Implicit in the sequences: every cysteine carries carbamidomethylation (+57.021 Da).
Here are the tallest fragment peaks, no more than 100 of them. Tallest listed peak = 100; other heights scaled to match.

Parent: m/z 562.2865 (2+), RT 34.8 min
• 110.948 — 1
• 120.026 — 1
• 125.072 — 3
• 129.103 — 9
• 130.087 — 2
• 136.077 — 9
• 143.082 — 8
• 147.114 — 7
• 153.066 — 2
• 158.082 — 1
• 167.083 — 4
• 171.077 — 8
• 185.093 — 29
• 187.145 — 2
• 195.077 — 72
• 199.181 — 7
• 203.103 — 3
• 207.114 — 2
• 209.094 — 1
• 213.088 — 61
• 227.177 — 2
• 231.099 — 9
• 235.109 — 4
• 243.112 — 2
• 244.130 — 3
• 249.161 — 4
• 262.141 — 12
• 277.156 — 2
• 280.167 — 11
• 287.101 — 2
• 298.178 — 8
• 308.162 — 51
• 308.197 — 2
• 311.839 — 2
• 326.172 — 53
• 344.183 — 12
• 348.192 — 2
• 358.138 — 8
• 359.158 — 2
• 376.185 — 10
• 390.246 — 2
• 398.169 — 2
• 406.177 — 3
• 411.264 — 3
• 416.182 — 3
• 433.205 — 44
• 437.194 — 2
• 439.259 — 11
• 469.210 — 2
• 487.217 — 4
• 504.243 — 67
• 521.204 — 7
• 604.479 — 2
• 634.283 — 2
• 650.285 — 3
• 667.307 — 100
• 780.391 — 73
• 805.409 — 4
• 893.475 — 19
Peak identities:
y1 +K 147.114
y2 +D 262.141
y3 +N 376.185
y4 +G 433.205
y5 +A 504.243
y6 +Y 667.307
y7 +L 780.391
y8 +I 893.475
b2 +(+42.01)-ST 231.099
b3 +I 344.183
y1-18 129.103
y1-17 130.087
y2-18 244.130
y3-17 359.158
y4-17 416.182
y5-17 487.217
y6-17 650.285
b2-18 213.088
b3-18 326.172
b4-18 439.259
a2 203.103
internal IL-28 199.181
internal YA-28 207.114
internal IL 227.177
internal YA 235.109
internal AGN 243.112
internal LY-28 249.161
internal LY 277.156
internal GND 287.101
internal LYA 348.192
internal AGND 358.138
imm. Y 136.077
Suggested sequence: (+42.01)-STILYAGNDK
Assignment confidence: almost certain, 99%
PTMs: acetylation on the N-terminus
Calculated monoisotopic mass: 1122.5557 Da
Mass error: +2.4 ppm
Matched intensity: 70%
Bonds covered: 8 of 9
Precursor neutral mass: 1122.558 Da

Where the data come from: Sample: Homo sapiens. The protein sample was treated with trypsin for digestion. Fragmented using HCD.